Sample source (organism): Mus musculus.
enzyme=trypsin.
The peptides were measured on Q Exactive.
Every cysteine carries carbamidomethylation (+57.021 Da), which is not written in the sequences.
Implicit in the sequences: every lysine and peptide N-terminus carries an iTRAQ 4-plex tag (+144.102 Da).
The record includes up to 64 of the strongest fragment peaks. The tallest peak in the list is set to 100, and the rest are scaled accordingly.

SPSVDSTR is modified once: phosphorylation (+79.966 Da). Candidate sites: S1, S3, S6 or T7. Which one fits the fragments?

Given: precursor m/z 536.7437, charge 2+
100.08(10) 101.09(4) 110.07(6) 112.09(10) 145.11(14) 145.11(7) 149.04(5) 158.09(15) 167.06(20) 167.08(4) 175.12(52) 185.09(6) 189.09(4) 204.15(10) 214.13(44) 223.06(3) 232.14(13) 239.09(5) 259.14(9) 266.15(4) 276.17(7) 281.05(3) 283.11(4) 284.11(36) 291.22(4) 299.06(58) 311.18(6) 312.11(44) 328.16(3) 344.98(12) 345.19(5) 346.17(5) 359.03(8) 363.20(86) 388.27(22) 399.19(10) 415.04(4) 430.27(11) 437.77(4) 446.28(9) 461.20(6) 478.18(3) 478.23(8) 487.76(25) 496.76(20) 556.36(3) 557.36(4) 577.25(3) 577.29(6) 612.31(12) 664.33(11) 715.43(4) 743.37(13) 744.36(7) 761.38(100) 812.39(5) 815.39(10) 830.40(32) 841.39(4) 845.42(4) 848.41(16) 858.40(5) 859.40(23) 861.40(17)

Putting the modification on S1 matches b1 at 312.11, y6 at 664.33 and y7 at 761.38; putting it on S3 does not. With the modification on S1 there is a fit to b1 at 312.11, y3 at 363.20 and y7 at 761.38; with it on S6 there is not. Agreement with b1 at 312.11, y3 at 363.20 and y7 at 761.38 is found for S1 but not for T7. The site of modification is S1; the peptide is S[Phospho]PSVDSTR.

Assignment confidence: confident
Labelled peaks: Imm-R-NH3 (112.09) | cleaved tag (145.11) | y1-NH3 (158.09) | int(PS-H2O) (167.08) | y1 (175.12) | int(PS) (185.09) | int(ST) (189.09) | y2-NH3 (259.14) | y2 (276.17) | a1 (284.11) | b2-H3PO4 (311.18) | b1 (312.11) | y3-H2O (345.19) | y3-NH3 (346.17) | y3 (363.20) | int(PSVD) (399.19) | y4-NH3 (461.20) | b3-H2O (478.18) | y4 (478.23) | p-H3PO4 2+ (487.76) | b4-H2O (577.25) | y5 (577.29) | b5-H3PO4 (612.31) | y6 (664.33) | y7-H2O (743.37) | y7-NH3 (744.36) | y7 (761.38)